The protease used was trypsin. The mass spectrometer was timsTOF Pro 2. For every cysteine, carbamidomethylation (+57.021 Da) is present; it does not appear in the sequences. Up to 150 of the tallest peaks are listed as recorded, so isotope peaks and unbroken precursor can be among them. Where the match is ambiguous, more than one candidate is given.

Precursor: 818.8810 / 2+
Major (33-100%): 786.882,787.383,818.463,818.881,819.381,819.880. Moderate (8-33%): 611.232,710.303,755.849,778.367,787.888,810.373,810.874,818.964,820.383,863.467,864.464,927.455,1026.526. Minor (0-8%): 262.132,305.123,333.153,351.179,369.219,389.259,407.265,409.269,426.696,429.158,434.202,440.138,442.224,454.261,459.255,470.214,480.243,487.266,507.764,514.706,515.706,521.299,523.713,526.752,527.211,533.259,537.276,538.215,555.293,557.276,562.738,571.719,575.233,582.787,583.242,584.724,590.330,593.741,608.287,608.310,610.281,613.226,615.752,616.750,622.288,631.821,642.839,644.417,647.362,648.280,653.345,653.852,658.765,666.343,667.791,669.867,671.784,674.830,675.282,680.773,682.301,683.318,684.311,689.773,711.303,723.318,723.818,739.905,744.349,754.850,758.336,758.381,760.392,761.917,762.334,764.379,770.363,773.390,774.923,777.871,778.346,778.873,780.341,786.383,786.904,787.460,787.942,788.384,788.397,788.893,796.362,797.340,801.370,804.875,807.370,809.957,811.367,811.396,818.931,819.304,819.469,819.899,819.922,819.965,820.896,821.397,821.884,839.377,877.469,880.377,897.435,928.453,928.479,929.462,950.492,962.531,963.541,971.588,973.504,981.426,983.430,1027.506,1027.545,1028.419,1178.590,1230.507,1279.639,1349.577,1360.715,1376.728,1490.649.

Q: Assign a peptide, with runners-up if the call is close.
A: {"GACANHVSTM[Oxidation]ANFLK": "99%"}

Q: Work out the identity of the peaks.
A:
ANF internal 333.153
NHV internal 351.179
y3 407.265
b10-NH3++ 514.706
y4 521.299
a6 583.242
b6 611.232
b12++ 615.752
y12-CH4SO++ 642.839
y12++ 674.830
b13-NH3++ 680.773
b7 710.303
b7 isotope 711.303
y13++ 754.850
precursor-CH4SO++ 786.882
precursor-CH4SO++ isotope 787.383
precursor-CH4SO++ 2nd isotope 787.888
precursor-CH4SO++ 3rd isotope 788.384
b8 797.340
precursor-NH3++ 810.373
precursor-NH3++ isotope 810.874
precursor++ 818.881
b9-H2O 880.377
y8 927.455
y8 isotope 928.453
y8 2nd isotope 929.462
y9-CH4SO 962.531
y9-CH4SO isotope 963.541
y9 1026.526
b12 1230.507
b14 1490.649

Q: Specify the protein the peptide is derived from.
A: Drebrin-like protein (Dbnl, Q62418), residues 95 to 109.